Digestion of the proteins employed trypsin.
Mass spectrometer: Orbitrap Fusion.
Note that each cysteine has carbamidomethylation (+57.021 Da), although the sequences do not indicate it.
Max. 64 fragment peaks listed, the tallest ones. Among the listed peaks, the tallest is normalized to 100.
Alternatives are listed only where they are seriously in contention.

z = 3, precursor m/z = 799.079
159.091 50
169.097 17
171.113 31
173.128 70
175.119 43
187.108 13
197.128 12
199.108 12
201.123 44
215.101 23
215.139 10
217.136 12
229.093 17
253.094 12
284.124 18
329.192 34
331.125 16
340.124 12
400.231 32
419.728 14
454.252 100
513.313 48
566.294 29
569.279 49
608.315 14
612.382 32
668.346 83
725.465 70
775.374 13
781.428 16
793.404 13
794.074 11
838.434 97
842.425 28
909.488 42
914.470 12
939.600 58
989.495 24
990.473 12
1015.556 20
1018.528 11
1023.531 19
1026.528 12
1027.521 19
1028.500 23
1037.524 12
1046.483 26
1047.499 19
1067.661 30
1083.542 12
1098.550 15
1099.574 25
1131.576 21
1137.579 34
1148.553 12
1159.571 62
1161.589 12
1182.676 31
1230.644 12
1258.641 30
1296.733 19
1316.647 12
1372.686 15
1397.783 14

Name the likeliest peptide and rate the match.
VDEGFGRLDGLVNNAGIVDHAAR
Probability correct: 99%

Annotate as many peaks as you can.
454.252 y4 | 668.346 y6 | 1159.571 b11 | 569.279 y5 | 175.119 y1 | 909.488 y9 | 1137.579 y11 | 1258.641 b12 | 1046.483 b10 | 215.101 b2 | 1131.576 a11 | 1023.531 y10 | 781.428 y7 | 1372.686 b13 | 419.728 y8 2+ | 187.108 a2 | 793.404 prec-NH3 3+ | 1230.644 a12 | 1026.528 y20 2+

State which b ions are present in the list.
b2, b10, b11, b12 and b13.

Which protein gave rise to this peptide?
Oxidoreductase, short chain dehydrogenase/reductase family (SPO2842, Q5LPK6, Ruegeria pomeroyi), residues 74 to 96.